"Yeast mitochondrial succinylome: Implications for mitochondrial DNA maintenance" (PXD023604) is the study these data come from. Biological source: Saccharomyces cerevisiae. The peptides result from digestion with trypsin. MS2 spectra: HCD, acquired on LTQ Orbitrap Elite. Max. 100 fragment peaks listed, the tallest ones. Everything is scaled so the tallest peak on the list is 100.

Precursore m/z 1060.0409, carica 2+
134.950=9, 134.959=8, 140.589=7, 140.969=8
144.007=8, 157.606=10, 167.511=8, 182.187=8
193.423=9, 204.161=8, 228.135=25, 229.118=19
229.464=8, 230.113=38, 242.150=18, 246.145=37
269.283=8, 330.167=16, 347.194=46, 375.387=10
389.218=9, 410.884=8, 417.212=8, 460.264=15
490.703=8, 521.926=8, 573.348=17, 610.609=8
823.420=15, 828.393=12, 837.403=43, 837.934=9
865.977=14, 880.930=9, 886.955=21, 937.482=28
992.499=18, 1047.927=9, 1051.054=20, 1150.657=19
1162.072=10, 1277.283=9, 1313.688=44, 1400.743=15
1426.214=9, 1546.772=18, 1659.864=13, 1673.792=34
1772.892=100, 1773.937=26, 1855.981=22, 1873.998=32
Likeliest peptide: LQFALPHETLYSGSEVTQV, probability 99%
Modified residues: none; Mass error: +1.8 ppm; Bond coverage: 9 of 18; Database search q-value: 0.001; From protein: ATP synthase subunit delta, mitochondrial (ATP16, Q12165); Organism: Saccharomyces cerevisiae; Neutral mass: 2118.067 Da; Peptide ends: one end was not made by the enzyme; Residues whose order the peaks leave open: L1-Q2, P6-Y11, G13-E15, Q18-V19
Explained peaks: 228.135 (y2-H2O); 229.118 (y2-NH3); 230.113 (int(TQ)); 242.150 (b2); 246.145 (y2); 330.167 (y3-NH3); 347.194 (y3); 389.218 (b3); 460.264 (b4); 573.348 (b5); 828.393 (b15-H2O++); 837.403 (b15++); 886.955 (b16++); 937.482 (b17++); 992.499 (b18-H2O++); 1051.054 (precursor-H2O++); 1313.688 (b11); 1400.743 (b12); 1673.792 (b15); 1772.892 (b16)